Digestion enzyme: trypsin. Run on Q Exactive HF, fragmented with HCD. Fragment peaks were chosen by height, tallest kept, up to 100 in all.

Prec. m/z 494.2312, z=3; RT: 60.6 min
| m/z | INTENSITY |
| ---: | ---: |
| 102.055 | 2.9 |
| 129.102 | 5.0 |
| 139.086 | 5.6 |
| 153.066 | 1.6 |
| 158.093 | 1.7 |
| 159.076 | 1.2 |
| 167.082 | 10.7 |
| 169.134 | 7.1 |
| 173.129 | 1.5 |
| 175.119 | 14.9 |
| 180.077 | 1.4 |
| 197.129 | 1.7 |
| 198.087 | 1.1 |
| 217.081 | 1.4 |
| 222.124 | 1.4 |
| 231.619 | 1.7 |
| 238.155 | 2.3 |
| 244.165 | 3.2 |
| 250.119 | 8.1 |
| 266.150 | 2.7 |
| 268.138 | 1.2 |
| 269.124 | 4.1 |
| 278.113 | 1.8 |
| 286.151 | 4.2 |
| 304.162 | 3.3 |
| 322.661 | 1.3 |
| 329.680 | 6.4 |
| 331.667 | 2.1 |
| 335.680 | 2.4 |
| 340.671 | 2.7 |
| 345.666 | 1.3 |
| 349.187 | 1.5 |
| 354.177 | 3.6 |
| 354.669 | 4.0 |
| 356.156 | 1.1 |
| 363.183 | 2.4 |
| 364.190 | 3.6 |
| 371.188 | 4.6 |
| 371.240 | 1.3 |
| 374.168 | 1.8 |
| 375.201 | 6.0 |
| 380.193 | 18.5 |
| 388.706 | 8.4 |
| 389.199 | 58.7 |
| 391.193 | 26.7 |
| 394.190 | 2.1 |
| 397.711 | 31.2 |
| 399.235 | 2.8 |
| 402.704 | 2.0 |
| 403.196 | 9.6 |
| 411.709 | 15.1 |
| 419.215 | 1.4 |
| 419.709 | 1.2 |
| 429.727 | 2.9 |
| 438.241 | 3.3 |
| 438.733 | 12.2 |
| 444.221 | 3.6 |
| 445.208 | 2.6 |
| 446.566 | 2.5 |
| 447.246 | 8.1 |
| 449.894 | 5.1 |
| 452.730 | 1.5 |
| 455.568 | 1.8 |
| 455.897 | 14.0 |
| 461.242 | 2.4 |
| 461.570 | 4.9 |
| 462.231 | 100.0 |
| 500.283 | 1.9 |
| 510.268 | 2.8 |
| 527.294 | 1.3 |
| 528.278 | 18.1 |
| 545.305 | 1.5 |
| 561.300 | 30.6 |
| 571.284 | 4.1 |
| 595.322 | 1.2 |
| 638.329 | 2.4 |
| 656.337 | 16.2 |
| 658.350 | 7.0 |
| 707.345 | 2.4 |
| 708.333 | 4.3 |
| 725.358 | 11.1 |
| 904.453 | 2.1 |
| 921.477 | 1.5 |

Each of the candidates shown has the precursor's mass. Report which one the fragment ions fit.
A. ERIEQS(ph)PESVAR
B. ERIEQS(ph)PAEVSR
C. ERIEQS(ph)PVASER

Candidate C.

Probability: 99%
Peak labels: a(1)+ at 102.055, y(1)-NH3+ at 158.093, internal-AS at 159.076, internal-PV-CO at 169.134, y(1)+ at 175.119, internal-PV at 197.129, internal-SE at 217.081, y(4)++ at 231.619, b(2)-H2O+ at 268.138, b(2)-NH3+ at 269.124, b(2)+ at 286.151, y(2)+ at 304.162, y(6)++ at 329.680, b(6)-H3PO4++ at 363.183, y(7)-H3PO4++ at 364.190, a(3)+ at 371.240, y(3)-NH3+ at 374.168, y(3)+ at 391.193, b(3)+ at 399.235, b(7)-H3PO4++ at 411.709, y(4)-H2O+ at 444.221, y(4)-NH3+ at 445.208, b(8)-H3PO4++ at 461.242, prec-H3PO4+++ at 461.570, y(4)+ at 462.231, a(4)+ at 500.283, b(4)-H2O+ at 510.268, internal-RIEQ at 527.294, b(4)+ at 528.278, y(5)+ at 561.300, b(5)-H2O+ at 638.329, b(5)+ at 656.337, y(6)+ at 658.350, b(6)-H3PO4+ at 725.358, b(8)-H3PO4+ at 921.477